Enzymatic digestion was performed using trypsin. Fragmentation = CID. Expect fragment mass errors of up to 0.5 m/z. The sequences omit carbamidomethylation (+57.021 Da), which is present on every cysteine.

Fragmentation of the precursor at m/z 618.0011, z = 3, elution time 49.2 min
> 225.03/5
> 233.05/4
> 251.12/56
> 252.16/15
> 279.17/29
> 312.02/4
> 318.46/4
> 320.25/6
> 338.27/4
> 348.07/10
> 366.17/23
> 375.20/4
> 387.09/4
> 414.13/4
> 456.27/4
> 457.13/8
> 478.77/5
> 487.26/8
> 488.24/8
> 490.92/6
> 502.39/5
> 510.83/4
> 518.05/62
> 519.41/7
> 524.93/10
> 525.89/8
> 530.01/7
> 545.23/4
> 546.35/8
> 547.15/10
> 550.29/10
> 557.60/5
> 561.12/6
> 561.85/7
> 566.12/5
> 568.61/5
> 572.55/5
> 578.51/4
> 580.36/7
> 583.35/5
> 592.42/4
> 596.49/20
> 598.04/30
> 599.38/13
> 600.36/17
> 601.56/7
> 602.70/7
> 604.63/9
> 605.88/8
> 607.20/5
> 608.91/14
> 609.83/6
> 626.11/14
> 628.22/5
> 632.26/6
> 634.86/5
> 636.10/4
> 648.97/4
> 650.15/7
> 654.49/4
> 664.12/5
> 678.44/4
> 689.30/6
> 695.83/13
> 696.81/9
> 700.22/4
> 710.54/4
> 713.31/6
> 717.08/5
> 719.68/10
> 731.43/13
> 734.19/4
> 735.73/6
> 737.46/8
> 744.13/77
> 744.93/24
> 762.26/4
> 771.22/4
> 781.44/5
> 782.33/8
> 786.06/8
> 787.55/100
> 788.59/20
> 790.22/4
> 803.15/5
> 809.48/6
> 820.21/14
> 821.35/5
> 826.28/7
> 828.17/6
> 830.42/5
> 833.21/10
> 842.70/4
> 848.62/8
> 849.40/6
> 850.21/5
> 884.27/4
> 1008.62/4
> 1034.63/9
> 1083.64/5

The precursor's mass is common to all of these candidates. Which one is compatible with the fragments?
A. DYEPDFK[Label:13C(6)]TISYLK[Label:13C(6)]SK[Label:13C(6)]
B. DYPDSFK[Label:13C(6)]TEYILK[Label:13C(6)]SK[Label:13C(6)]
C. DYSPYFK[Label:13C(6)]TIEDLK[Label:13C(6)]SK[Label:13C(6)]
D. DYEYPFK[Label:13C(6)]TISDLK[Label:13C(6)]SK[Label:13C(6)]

C, namely DYSPYFK[Label:13C(6)]TIEDLK[Label:13C(6)]SK[Label:13C(6)]. Matches (b and y ions) = 7 for A, 8 for B, 12 for C and 10 for D.

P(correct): 99%
Fragment ions: 731.43: y6+ | 695.83: y11++ | 744.13: y12++ | 787.55: y13++ | 279.17: b2+ | 366.17: b3+ | 1008.62: b8+ | 348.07: b3-H2O+ | 251.12: a2+ | 626.11: b5+ or b10++